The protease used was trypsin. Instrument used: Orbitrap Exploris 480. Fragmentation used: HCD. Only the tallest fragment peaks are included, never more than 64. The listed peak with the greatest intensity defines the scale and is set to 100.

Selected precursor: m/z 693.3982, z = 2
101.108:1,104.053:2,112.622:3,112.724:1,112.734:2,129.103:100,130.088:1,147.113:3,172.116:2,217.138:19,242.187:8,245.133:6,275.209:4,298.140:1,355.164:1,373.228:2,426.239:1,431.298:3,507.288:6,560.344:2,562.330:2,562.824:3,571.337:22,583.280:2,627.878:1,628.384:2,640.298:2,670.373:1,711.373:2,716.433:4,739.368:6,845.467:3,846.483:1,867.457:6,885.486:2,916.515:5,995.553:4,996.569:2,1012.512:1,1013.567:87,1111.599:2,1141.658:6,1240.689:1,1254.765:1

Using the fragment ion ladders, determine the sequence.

At charge 2+, a precursor m/z of 693.3982 gives a neutral mass of 1384.782 Da.

y ladder, read from the C-terminal end, beginning with water plus a proton (19.018):
y1 147.113: +128.095 = K
y2 275.209: +128.096 = K
y(n) 431.298: +156.089 = a gap (could be R, or G + V, in either order)
y(n) 560.344: +129.046 = E
y(n) 716.433: +156.089 = a gap (could be R, or G + V, in either order)
y(n) 845.467: +129.034 = E
y(n) 916.515: +71.048 = A
y(n) 1013.567: +97.052 = P
y(n) 1141.658: +128.091 = K
Difference between MH+ and the last y ion: 244.13 = a gap (could be F + P, or L/I + M, in either order)

b series from the N-terminal end, starting value H+ (1.007):
b2 245.133: +244.126 = a gap (could be F + P, or L/I + M, in either order)
b3 373.228: +128.095 = K
b(n) 1012.512: +639.284 = an unread stretch
b(n) 1111.599: +99.087 = V
The whole peptide (MH+ - H2O) lies 256.18 above the last b ion, matching possibly K + K

Across the two ladders, b 1012.512 to the complement of y 431.298: 57.01 = G

Together the steps give <gap 244.126>KPAE<gap 156.089>EGVKK, with each open stretch written as its mass.

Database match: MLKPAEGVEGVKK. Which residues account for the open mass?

Gap 244.126 -> ML (244.125)
Gap 156.089 -> GV (156.090)
Total: 1384.775 Da calculated, 1384.782 Da from the precursor.

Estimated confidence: 99%
Explained peaks:
* 147.11 = y(1)
* 275.21 = y(2)
* 431.30 = y(4)
* 560.34 = y(5)
* 716.43 = y(7)
* 845.47 = y(8)
* 916.52 = y(9)
* 1013.57 = y(10)
* 507.29 = y(10)(2+)
* 1141.66 = y(11)
* 571.34 = y(11)(2+)
* 1254.77 = y(12)
* 627.88 = y(12)(2+)
* 245.13 = b(2)
* 373.23 = b(3)
* 1012.51 = b(10)
* 1111.60 = b(11)
* 129.10 = y(1)-18
* 130.09 = y(1)-17
* 995.55 = y(10)-18
* 562.33 = y(11)-18(2+)
* 562.82 = y(11)-17(2+)
* 217.14 = a(2)
* 242.19 = int(LK)
* 298.14 = int(PAE)
* 355.16 = int(PAEG)
* 426.24 = int(KPAE)
* 101.11 = immonium K
* 104.05 = immonium M